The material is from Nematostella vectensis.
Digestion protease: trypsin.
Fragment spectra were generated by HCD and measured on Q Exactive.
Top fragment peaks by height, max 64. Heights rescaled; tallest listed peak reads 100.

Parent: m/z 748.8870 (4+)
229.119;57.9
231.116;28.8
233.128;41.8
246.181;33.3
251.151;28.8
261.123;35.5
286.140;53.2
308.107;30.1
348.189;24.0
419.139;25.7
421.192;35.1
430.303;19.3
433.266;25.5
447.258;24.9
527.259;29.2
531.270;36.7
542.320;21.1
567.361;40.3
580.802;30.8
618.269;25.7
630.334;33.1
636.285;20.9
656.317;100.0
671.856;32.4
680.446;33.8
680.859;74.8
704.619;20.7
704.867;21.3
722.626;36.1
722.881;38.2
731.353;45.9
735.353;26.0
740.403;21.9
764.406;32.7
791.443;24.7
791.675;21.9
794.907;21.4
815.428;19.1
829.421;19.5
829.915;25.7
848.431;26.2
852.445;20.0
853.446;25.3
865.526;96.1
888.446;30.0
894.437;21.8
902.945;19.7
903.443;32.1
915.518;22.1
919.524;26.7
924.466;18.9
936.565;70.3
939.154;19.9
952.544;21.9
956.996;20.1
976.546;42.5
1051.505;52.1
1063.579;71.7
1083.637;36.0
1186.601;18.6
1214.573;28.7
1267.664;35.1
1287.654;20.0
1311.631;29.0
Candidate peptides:
#1 MVEVLAEEAH(cam)VVTPMSEFAGQIHAIVK - 0.15
#2 MVEVLAE(cam)EAHVVTPMSEFAGQIHAIVK - 0.10
#3 MVE(cam)VLAEEAHVVTPMSEFAGQIHAIVK - 0.05
Too few site-determining ions to place the modification firmly.
Labelled peaks for the first candidate:
246.181	y2
430.303	y4
567.361	y5
680.446	y6
865.526	y8
433.266	y8++
936.565	y9
1083.637	y10
542.320	y10++
764.406	y14++
1267.664	y23++
231.116	b2